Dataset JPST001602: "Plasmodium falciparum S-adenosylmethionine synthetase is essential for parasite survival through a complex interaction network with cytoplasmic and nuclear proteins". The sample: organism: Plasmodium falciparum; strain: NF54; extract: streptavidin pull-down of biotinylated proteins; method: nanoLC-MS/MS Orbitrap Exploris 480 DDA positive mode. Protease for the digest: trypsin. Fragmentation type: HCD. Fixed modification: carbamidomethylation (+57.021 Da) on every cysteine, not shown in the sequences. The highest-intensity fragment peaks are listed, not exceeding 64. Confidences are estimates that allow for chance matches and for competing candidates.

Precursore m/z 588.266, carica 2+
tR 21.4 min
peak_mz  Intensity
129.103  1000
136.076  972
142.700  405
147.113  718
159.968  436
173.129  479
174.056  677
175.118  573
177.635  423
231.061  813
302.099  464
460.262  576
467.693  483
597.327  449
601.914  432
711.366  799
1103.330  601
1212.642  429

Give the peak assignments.
175.118 [y1+ +R] | 460.262 [y3+ +WV] | 597.327 [y4+ +H] | 711.366 [y5+ +N] | 231.061 [b2+ +DD] | 302.099 [b3+ +A] | 136.076 [immonium Y]

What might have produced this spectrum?
1) DDAYNHWVR (99%)

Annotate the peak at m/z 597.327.
The ion at m/z 597.327 is y4+, corresponding to the last 4 residues (HWVR), charge 1+.